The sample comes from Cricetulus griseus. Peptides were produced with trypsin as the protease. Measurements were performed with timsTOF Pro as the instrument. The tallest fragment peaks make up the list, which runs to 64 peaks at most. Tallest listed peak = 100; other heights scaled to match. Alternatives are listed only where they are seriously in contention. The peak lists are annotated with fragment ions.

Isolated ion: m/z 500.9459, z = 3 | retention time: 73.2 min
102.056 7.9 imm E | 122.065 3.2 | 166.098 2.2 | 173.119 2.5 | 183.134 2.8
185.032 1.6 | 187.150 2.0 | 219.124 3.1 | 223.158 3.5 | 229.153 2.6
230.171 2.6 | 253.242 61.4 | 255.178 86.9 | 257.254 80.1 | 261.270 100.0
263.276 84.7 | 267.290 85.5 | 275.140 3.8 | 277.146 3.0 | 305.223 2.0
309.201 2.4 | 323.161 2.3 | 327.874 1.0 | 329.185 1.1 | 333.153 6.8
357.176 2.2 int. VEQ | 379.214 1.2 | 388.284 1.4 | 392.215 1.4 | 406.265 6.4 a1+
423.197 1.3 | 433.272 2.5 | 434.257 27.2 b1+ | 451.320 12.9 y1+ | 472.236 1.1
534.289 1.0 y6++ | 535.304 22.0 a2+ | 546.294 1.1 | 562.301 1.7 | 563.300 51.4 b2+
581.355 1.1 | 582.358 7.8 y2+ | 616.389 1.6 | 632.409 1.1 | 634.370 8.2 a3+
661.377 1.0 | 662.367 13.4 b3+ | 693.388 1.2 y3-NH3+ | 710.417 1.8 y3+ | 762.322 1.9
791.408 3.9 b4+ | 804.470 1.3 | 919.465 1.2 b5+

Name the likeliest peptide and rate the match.
(tmtpro)-EEVEQMK(tmtpro)
How sure: very strong, 99%
Other candidates: nothing close

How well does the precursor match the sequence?
By calculation the m/z is 500.9456, which means an error of +0.5 ppm.

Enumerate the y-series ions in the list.
y1, y2, y3 and y6.

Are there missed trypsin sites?
No missed sites.